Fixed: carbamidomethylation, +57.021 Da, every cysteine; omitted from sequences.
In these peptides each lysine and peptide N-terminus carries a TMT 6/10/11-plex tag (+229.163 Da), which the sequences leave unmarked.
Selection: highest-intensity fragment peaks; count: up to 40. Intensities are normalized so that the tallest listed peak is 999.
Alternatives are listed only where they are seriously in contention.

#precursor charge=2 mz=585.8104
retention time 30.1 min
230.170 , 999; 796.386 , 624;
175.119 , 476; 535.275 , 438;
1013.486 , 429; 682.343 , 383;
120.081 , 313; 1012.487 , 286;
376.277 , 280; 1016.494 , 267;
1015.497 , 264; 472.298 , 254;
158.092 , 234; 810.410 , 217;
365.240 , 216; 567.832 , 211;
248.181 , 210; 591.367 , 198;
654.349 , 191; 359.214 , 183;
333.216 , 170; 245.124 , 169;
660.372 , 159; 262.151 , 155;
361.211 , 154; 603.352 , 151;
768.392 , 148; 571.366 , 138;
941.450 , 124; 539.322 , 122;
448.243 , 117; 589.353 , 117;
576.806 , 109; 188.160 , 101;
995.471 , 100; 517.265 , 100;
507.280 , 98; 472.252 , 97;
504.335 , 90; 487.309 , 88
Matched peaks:
* 175.119 = y1+
* 262.151 = y2+
* 810.410 = y7+
* 361.211 = b1+
* 448.243 = b2+
* 535.275 = b3+
* 682.343 = b4+
* 796.386 = b5+
* 158.092 = y1-NH3+
* 245.124 = y2-NH3+
* 472.252 = y4-NH3+
* 517.265 = b3-H2O+
* 333.216 = a1+
* 507.280 = a3+
* 654.349 = a4+
* 768.392 = a5+
* 576.806 = precursor-H2O++
* 120.081 = immonium F
* 230.170 = tag ion
Likeliest peptide: MSSFNLSR
ID confidence: very high, 99%
Could also be: n/a
Bond coverage: 7 of 7 | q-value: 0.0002 | Order taken from the database: none

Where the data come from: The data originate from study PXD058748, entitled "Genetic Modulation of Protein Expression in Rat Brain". This one is from Rattus norvegicus. Recorded for this sample: material: whole brain. The enzyme used for digestion was trypsin. MS instrument: Orbitrap Fusion | fragmentation: HCD.